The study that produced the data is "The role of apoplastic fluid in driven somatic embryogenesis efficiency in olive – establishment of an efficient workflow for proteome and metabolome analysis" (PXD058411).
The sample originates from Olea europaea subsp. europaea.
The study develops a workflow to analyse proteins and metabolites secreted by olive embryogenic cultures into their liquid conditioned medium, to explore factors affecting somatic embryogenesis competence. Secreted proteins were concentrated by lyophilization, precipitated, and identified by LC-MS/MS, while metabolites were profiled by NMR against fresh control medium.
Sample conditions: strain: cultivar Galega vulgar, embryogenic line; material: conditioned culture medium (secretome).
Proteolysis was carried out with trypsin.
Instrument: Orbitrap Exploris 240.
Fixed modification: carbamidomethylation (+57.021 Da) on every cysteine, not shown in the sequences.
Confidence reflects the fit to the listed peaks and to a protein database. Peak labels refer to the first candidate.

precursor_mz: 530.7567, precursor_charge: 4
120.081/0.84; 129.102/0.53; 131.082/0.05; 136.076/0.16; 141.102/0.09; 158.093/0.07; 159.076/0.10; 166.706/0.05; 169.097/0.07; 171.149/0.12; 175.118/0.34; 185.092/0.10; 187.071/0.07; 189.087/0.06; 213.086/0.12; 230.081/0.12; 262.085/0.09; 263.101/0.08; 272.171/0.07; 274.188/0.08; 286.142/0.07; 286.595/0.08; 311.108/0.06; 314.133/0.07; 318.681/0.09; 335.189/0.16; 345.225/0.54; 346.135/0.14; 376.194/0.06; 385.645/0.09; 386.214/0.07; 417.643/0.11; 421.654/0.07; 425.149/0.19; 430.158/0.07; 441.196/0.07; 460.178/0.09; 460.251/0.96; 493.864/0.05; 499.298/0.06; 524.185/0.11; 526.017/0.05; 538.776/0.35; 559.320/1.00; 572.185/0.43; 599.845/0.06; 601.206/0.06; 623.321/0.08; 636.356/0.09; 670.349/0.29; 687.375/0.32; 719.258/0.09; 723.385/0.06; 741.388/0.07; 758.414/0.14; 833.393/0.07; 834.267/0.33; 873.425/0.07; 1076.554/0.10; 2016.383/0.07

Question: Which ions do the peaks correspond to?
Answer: immonium F (120.081), y1-NH3 (158.093), y1 (175.118), a2 (185.092), b2 (213.086), y2 (272.171), a3 (286.142), b3 (314.133), y5 2+ (318.681), y6 2+ (376.194), y3 (386.214), internal PDID (441.196), y4 (499.298), y9 2+ (538.776), b6 (601.206), y5 (636.356), y9 (1076.554)

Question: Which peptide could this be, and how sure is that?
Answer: PDTGDDFKPAPDIDHLNPR - secure, 99%

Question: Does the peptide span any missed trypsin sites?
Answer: Missed sites: 0.

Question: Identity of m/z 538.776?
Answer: For m/z 538.776, the assignment is y9 2+: the last 9 residues (PDIDHLNPR), charge 2+.

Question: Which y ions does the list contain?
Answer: y1, y2, y3, y4, y5, y6 and y9.

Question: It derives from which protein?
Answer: Alpha-amylase (OLEA9_A096404, A0A8S0RI73), residues 161 to 179 (shared; other genes: 1).